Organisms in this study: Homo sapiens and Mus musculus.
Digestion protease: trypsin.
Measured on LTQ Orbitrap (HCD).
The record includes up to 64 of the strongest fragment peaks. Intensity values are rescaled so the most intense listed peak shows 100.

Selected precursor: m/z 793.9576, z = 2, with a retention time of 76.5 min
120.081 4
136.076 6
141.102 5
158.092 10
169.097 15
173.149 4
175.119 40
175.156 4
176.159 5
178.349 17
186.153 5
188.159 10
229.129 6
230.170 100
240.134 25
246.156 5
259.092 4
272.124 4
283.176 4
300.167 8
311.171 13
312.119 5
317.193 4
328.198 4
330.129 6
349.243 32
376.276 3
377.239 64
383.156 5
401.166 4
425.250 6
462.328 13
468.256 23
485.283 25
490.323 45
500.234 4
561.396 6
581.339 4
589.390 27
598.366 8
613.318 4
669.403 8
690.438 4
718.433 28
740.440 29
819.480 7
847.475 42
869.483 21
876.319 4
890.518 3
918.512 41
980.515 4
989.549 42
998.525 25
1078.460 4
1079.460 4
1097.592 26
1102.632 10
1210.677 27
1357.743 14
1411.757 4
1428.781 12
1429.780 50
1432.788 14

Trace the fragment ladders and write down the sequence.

The neutral mass of the precursor (m/z 793.9576, 2+) is 1585.901 Da.

y series, reading in from the C-terminus, initial value water plus a proton (19.018):
y1 175.119: +156.101 = R
y2 246.156: +71.037 = A
y3 317.193: +71.037 = A
y5 485.283: +168.090 = perhaps A + P (order unknown)
y6 598.366: +113.083 = L/I
y7 669.403: +71.037 = A
y8 740.440: +71.037 = A
y9 869.483: +129.043 = E
y10 998.525: +129.042 = E
y11 1097.592: +99.067 = V
y12 1210.677: +113.085 = L/I
Delta mass, final y ion to intact peptide (MH+): 376.23 = F with the terminal +229.16

b ladder, starting at 1.007 for a proton, read from the N-terminus:
b1 377.239: +376.232 = F with the terminal +229.16
b2 490.323: +113.084 = L/I
b3 589.390: +99.067 = V
b4 718.433: +129.043 = E
b5 847.475: +129.042 = E
b6 918.512: +71.037 = A
b7 989.549: +71.037 = A
b8 1102.632: +113.083 = L/I

Together the steps give (tmt)-FLVEEAAL[168.090 Da]AAR, with each open stretch written as its mass. Mass does not tell L from I, so L stands for either.

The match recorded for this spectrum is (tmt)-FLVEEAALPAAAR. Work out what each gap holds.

PA weighs 168.090, for the gap of 168.090.
Its calculated mass is 1585.903 Da, and the precursor gives 1585.901.

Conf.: very strong, 99%
Labelled peaks:
120.081 → F immonium
141.102 → int PA-CO
158.092 → y(1)-NH3
169.097 → int PA
175.119 → y(1)
229.129 → y(2)-NH3
230.170 → cleaved tag
240.134 → int PAA
246.156 → y(2)
259.092 → int EE
272.124 → int EAA
300.167 → y(3)-NH3
311.171 → int PAAA
312.119 → int EEA-H2O
317.193 → y(3)
330.129 → int EEA
349.243 → a(1)
377.239 → b(1)
401.166 → int EEAA
462.328 → a(2)
468.256 → y(5)-NH3
485.283 → y(5)
490.323 → b(2)
561.396 → a(3)
581.339 → y(6)-NH3
589.390 → b(3)
598.366 → y(6)
669.403 → y(7)
690.438 → a(4)
718.433 → b(4)
740.440 → y(8)
819.480 → a(5)
847.475 → b(5)
869.483 → y(9)
890.518 → a(6)
918.512 → b(6)
980.515 → y(10)-H2O
989.549 → b(7)
998.525 → y(10)
1097.592 → y(11)
1102.632 → b(8)
1210.677 → y(12)